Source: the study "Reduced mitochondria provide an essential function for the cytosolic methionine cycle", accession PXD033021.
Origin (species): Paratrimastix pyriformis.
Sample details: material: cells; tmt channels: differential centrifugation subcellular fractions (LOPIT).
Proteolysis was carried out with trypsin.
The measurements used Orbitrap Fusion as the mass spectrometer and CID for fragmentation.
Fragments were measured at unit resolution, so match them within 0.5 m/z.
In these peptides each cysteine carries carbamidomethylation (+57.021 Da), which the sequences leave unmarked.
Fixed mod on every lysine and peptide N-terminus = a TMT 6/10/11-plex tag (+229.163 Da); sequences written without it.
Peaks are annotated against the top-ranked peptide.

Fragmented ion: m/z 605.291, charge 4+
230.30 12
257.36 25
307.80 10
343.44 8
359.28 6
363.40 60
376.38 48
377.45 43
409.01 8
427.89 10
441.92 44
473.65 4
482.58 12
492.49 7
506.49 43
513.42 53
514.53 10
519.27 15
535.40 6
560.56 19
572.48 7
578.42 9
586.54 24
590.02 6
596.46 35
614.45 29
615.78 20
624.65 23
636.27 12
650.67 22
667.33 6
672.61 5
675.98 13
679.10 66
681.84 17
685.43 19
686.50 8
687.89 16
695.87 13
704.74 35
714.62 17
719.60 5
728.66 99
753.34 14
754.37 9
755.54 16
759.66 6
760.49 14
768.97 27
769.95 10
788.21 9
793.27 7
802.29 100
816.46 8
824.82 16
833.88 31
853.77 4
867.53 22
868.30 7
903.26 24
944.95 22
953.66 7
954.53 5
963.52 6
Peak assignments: 376.38 y1 +K | 513.42 y2 +H | 257.36 y2 2+ | 614.45 y3 +T | 307.80 y3 2+ | 685.43 y4 +A | 343.44 y4 2+ | 816.46 y5 +M | 409.01 y5 2+ | 963.52 y6 +F | 482.58 y6 2+ | 560.56 y8 2+ +GV | 624.65 y10 2+ +GA | 704.74 y11 2+ +C | 768.97 y12 2+ +E | 833.88 y13 2+ +E | 519.27 b2 +EC | 753.34 b4 +PH | 441.92 b5 2+ +E | 506.49 b6 2+ +E | 586.54 b7 2+ +C | 650.67 b9 2+ +GA | 679.10 b10 2+ +G | 728.66 b11 2+ +V | 802.29 b12 2+ +F | 867.53 b13 2+ +M | 903.26 b14 2+ +A | 953.66 b15 2+ +T | 667.33 y4-H2O | 719.60 b11-H2O 2+ | 514.53 y2 M+1 | 686.50 y4 M+1 | 754.37 b4 M+1
Likeliest peptide: ECPHEECGAGVFMATHK (confidence 0.99)
PTMs: only the fixed ones | Chemical formula: C97[13C]8H162N26[15N]2O31S3 | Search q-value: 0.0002 | Measured neutral mass: 2417.135 Da